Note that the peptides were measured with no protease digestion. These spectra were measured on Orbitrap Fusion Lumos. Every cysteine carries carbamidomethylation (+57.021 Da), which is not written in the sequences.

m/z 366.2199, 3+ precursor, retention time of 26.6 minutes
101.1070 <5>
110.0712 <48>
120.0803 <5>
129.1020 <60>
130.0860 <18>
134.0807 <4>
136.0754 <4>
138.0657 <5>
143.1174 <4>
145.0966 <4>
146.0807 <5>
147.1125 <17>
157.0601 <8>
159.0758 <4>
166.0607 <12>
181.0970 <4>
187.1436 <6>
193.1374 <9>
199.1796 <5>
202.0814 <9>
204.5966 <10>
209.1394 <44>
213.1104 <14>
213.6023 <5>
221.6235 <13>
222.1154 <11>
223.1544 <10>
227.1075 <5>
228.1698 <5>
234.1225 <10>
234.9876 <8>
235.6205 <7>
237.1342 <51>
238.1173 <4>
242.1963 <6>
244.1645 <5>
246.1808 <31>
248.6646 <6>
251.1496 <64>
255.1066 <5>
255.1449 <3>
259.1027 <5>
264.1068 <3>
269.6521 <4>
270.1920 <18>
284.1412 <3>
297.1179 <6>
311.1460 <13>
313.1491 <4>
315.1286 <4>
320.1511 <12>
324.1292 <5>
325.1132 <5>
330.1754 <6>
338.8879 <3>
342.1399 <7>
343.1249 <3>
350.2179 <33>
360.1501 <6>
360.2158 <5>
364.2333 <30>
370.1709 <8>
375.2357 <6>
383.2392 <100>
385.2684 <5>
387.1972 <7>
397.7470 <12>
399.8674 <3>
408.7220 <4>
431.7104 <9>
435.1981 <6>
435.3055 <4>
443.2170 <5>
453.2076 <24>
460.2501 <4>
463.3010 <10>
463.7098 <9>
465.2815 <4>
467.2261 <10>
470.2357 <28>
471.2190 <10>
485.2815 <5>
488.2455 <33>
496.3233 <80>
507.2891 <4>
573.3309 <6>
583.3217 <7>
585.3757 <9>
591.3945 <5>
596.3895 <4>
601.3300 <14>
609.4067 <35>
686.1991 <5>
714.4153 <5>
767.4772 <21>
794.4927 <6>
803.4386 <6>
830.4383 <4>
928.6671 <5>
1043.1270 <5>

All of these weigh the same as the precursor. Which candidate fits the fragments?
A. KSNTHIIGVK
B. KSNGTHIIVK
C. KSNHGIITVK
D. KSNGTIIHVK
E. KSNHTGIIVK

Candidate D, KSNGTIIHVK.

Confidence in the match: 0.99
Fragment annotation:
147.1125	y1
246.1808	y2
383.2392	y3
496.3233	y4
248.6646	y4++
609.4067	y5
767.4772	y7
330.1754	b3
387.1972	b4
488.2455	b5
601.3300	b6
714.4153	b7
129.1020	y1-H2O
130.0860	y1-NH3
228.1698	y2-H2O
375.2357	y7-H2O++
313.1491	b3-NH3
370.1709	b4-NH3
470.2357	b5-H2O
471.2190	b5-NH3
235.6205	b5-H2O++
583.3217	b6-H2O
101.1070	a1
460.2501	a5
573.3309	a6
360.2158	p-H2O+++
259.1027	internal SNG
350.2179	internal IHV
360.1501	internal SNGT
364.2333	internal IIH
463.3010	internal IIHV
465.2815	internal TIIH
110.0712	imm(H)